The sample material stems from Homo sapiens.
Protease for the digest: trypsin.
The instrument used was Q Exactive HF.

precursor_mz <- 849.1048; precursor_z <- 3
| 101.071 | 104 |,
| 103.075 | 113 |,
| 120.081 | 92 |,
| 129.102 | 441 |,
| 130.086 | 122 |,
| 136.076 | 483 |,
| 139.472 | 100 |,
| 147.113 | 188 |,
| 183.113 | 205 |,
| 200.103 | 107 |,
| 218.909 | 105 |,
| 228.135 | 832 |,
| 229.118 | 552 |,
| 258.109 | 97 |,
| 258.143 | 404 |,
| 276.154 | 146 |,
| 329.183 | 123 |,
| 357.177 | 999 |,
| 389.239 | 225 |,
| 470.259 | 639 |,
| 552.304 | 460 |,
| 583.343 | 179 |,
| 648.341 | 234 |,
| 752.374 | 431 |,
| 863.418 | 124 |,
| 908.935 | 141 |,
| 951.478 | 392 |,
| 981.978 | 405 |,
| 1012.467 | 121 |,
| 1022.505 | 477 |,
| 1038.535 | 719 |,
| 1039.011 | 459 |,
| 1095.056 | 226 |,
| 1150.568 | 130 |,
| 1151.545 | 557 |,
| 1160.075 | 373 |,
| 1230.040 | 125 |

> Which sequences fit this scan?
GAVEIIFKGHENVEAAQAEYIEK [secure]

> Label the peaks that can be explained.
[(101.07, "a2"), (120.08, "immonium F"), (129.10, "y1-H2O"), (130.09, "y1-NH3"), (136.08, "immonium Y"), (147.11, "y1"), (200.10, "internal AQ"), (228.14, "b3"), (229.12, "internal VE"), (258.14, "y2-H2O"), (276.15, "y2"), (329.18, "a4"), (357.18, "b4"), (389.24, "y3"), (470.26, "b5"), (552.30, "y4"), (583.34, "b6"), (648.34, "b12 2+"), (752.37, "y6"), (863.42, "y7-NH3"), (951.48, "y8"), (981.98, "y17 2+"), (1022.51, "y9"), (1038.54, "y18 2+"), (1095.06, "y19 2+"), (1150.57, "y20-H2O 2+"), (1151.55, "y10")]

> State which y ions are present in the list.
y1, y2, y3, y4, y6, y8, y9, y10, y17, y18 and y19.

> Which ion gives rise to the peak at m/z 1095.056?
For m/z 1095.056, the assignment is y19 2+: the last 19 residues (IIFKGHENVEAAQAEYIEK), charge 2+.